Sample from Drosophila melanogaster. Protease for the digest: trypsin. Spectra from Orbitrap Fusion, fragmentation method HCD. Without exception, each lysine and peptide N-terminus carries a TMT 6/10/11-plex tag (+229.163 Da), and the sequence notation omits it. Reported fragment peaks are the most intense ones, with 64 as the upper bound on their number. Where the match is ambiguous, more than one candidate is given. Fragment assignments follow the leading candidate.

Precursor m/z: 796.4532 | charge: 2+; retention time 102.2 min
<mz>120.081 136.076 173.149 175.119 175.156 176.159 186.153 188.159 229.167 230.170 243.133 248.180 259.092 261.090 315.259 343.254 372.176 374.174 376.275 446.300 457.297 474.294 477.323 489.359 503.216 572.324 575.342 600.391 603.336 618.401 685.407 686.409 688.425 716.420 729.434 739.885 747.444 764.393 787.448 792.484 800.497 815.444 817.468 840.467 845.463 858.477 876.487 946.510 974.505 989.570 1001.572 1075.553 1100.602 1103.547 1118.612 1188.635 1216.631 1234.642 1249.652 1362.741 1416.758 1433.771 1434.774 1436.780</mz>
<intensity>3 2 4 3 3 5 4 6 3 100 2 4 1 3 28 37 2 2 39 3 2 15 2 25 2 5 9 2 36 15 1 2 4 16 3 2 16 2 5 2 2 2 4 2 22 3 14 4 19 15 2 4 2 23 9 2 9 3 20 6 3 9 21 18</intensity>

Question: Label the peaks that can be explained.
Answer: 376.275 y1 +K | 489.359 y2 +L | 618.401 y3 +E | 747.444 y4 +E | 876.487 y5 +E | 989.570 y6 +L | 1118.612 y7 +E | 1249.652 y8 +M | 343.254 b1 +I | 474.294 b2 +M | 603.336 b3 +E | 716.420 b4 +L | 845.463 b5 +E | 974.505 b6 +E | 1103.547 b7 +E | 1216.631 b8 +L | 600.391 y3-H2O | 729.434 y4-H2O | 858.477 y5-H2O | 1100.602 y7-H2O | 315.259 a1 | 446.300 a2 | 575.342 a3 | 688.425 a4 | 817.468 a5 | 946.510 a6 | 1075.553 a7 | 1188.635 a8 | 787.448 precursor-H2O^2 | 243.133 internal EL | 259.092 internal EE | 261.090 internal ME | 372.176 internal ELE | 374.174 internal MEL | 503.216 internal MELE | 230.170 whole tag

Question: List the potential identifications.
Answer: IMELEEELK (near certain)

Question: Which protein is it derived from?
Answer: Tropomyosin-2 (Tm2, P09491), residues 190 to 198.

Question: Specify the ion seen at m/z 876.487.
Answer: At m/z 876.487 the ion is y5, which denotes the last 5 residues (EEELK), charge 1+.

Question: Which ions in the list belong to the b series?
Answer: b1, b2, b3, b4, b5, b6, b7 and b8.